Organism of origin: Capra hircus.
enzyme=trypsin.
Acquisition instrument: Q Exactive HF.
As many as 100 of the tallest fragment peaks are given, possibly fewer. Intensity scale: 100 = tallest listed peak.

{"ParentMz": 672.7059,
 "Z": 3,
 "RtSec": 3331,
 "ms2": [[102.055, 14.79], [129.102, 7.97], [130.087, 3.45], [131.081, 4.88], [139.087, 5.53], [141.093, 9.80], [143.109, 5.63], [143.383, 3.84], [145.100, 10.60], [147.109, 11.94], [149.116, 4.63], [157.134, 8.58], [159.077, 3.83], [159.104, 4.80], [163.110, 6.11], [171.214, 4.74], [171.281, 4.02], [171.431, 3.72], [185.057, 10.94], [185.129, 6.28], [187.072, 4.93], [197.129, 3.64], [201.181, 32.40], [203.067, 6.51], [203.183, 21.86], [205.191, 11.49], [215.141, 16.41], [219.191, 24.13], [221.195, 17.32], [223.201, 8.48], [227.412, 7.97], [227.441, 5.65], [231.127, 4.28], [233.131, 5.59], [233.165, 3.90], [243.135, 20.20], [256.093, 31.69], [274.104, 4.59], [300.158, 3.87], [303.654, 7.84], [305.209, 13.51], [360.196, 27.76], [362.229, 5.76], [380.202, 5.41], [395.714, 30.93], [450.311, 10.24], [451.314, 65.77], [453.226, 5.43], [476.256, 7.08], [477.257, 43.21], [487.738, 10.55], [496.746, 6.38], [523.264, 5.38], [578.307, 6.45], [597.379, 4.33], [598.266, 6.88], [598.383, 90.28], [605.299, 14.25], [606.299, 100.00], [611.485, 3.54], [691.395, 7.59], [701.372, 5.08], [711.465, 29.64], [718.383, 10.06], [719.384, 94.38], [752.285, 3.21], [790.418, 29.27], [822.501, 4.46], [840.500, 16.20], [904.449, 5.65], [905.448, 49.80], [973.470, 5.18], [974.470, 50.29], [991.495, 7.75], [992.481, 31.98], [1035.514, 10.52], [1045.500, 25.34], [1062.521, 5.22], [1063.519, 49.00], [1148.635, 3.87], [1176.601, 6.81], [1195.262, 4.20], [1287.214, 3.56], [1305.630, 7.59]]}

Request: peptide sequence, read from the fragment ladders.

The precursor has m/z 672.7059 and charge 3+, which gives a neutral mass of 2015.096 Da.

y ladder (C-terminus first), start = water + proton (19.018):
y1 451.314: +432.296 = K(+304.21)
y2 598.383: +147.069 = F
y3 711.465: +113.082 = L/I
y4 840.500: +129.035 = E
Gap between the last y ion and the whole peptide (MH+): 1175.60 = a gap, not read here

Beginning at a proton (1.007), read the b ions from the N-terminus:
b1 362.229: +361.222 = G with the terminal +304.21
b2 477.257: +115.028 = D
b3 606.299: +129.042 = E
b4 719.384: +113.085 = L/I
b5 790.418: +71.034 = A
b6 905.448: +115.030 = D
b7 992.481: +87.033 = S
b8 1063.519: +71.038 = A
b9 1176.601: +113.082 = L/I
b10 1305.630: +129.029 = E
From the last b ion up to MH+ less water: 692.46 = a gap, not read here

The peptide (itraq8)-GDELADSALEIFK(itraq8) is the match, with a theoretical mass of 2015.104 Da. The ladders do not distinguish L from I.

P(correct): 99%
Annotated peaks: b_3 = 606.299 | b_4 = 719.384 | y_2 = 598.383 | y_1 = 451.314 | b_7-18 = 974.470 | b_6 = 905.448 | b_8 = 1063.519 | b_2 = 477.257 | b_7 = 992.481 | y_3 = 711.465 | b_5 = 790.418 | b_8-18 = 1045.500 | y_4 = 840.500 | imm E = 102.055 | tag ion = 305.209 | a_8 = 1035.514 | LA-28 internal = 157.134 | b_10 = 1305.630 | b_9 = 1176.601 | a_3 = 578.307 | LA internal = 185.129 | b_1 = 362.229 | b_4-18 = 701.372 | SA-28 internal = 131.081 | y_4-18 = 822.501 | SA internal = 159.077